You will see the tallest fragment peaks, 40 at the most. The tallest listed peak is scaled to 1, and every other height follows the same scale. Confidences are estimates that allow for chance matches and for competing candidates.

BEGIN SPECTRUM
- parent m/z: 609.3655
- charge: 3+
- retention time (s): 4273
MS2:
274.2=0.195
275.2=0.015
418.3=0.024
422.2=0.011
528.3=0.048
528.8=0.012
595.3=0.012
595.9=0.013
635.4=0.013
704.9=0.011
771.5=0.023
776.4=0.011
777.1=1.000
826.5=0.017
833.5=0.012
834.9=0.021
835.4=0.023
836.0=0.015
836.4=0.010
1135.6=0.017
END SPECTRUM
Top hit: [TMTpro]-IPATRPDVAVLDVR
Confidence: 90%
Theoretical neutral mass: 1825.0746 Da
Mass error: +0.0 ppm
Order taken from the database: P2-D7, V8-D12, V13-R14
Peak assignments: 274.2 y2 | 418.3 b1 | 528.3 b7++ | 771.5 y7 | 777.1 b12++

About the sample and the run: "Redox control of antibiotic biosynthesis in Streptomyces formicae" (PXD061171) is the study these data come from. Sample source (organism): Streptomyces formicae. Recorded for this sample: material: whole-cell biomass; medium: SFM agar; time: 5 days growth. Cleaved with trypsin. Instrument = Orbitrap Eclipse; fragmentation = CID. Fragments were measured at unit resolution, so match them within 0.5 m/z.